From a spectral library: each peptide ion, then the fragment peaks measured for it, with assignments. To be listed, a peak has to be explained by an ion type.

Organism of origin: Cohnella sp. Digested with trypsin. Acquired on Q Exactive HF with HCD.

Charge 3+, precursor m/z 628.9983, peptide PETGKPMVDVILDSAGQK
101.072 (I=15.7) [Q immonium]
102.056 (I=22.7) [E immonium]
129.103 (I=81.3) [y1-H2O]
130.087 (I=14.9) [y1-NH3]
147.114 (I=35.1) [y1]
199.108 (I=47.7) [a2]
227.104 (I=57.3) [b2]
420.720 (I=20.2) [b8²⁺]
478.232 (I=54.0) [b9²⁺]
490.263 (I=39.0) [y5]
513.271 (I=15.0) [b5]
527.768 (I=43.5) [b10²⁺]
605.291 (I=72.3) [y6]
622.993 (I=15.7) [parent-H2O³⁺]
718.373 (I=100.0) [y7]
829.958 (I=22.1) [y16²⁺]
831.460 (I=64.8) [y8]
894.462 (I=15.1) [y17²⁺]
930.531 (I=18.9) [y9]
955.462 (I=23.3) [b9]
1045.548 (I=32.2) [y10]
1054.525 (I=32.9) [b10]
Confidence: high